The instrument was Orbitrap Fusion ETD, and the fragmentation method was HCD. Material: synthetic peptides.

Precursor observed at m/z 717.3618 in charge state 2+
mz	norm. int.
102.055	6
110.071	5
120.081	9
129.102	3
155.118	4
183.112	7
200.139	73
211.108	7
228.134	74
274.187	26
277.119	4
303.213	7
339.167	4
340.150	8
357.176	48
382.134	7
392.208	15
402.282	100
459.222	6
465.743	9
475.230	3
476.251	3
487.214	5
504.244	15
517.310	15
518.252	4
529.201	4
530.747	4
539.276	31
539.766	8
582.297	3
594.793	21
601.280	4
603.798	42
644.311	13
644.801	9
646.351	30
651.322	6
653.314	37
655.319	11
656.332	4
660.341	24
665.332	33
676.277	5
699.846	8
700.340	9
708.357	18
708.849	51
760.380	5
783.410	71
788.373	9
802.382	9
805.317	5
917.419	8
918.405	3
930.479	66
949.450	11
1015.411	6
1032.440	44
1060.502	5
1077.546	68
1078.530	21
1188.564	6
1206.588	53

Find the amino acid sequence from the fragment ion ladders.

Given a precursor m/z of 717.3618 and a charge of 2+, the neutral mass equals 1432.709 Da.

y ions: C-terminus first, starting mass water plus a proton (19.018):
y2 303.213: +284.195 = possibly K + R
y3 402.282: +99.069 = V
y4 517.310: +115.028 = D
y5 646.351: +129.041 = E
y6 783.410: +137.059 = H
y7 930.479: +147.069 = F
y8 1077.546: +147.067 = F
y9 1206.588: +129.042 = E
From the last y ion to the intact peptide (MH+): 227.13 = possibly A + R, or L/I + N, or Q + V

b series, N-terminal residue first, counted from a proton (1.007):
b2 228.134: +227.127 = possibly A + R, or L/I + N, or Q + V
b3 357.176: +129.042 = E
b4 504.244: +147.068 = F
b6 788.373: +284.129 = possibly F + H
b7 917.419: +129.046 = E
b8 1032.440: +115.021 = D
MH+ less water exceeds the last b ion by 383.27, corresponding to a gap, not read here

So far the sequence reads <227.127>EFFHEDV<284.195>, with masses in place of the unread parts.

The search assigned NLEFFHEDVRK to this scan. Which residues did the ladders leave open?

NL accounts for the 227.127 gap (calc. 227.127).
RK accounts for the 284.195 gap (calc. 284.196).
Its calculated mass is 1432.710 Da, and the precursor gives 1432.709.

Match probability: 0.99
Peak labels:
mz,ion
303.21,y2
402.28,y3
517.31,y4
646.35,y5
783.41,y6
392.21,y6^2
930.48,y7
465.74,y7^2
1077.55,y8
539.28,y8^2
1206.59,y9
603.80,y9^2
660.34,y10^2
228.13,b2
357.18,b3
504.24,b4
788.37,b6
917.42,b7
1032.44,b8
644.31,b10^2
129.10,y1-H2O
594.79,y9-H2O^2
211.11,b2-NH3
339.17,b3-H2O
340.15,b3-NH3
487.21,b4-NH3
1015.41,b8-NH3
200.14,a2
476.25,a4
760.38,a6
708.36,precursor-H2O^2
708.85,precursor-NH3^2
277.12,int(EF)
382.13,int(HED)
529.20,int(FHED)
102.06,imm. E
110.07,imm. H
120.08,imm. F